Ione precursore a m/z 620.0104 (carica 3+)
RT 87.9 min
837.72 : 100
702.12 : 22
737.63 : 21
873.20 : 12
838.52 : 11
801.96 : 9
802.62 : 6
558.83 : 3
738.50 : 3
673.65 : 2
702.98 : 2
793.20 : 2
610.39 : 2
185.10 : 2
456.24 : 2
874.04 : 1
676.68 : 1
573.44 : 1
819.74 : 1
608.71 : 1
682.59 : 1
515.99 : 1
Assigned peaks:
- y16++, 837.72
- y13++, 702.12
- y14++, 737.63
- y17++, 873.20
- y15++, 801.96
- y16+++, 558.83
- y12++, 673.65
- b2, 185.10
Possible identities:
* LAAEAGLSDLSLEDVVKK - good, 90%
Mods: none; Precursor mass error: -0.1 ppm; Share of listed intensity explained: 82%; Backbone bonds with an ion: 6 of 17; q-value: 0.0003; Order not fixed by the main ion series: L7-K18

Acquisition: Proteins were cut into peptides with trypsin. Spectra from LTQ Orbitrap, fragmentation method CID. Fragment m/z values are accurate only to about 0.5.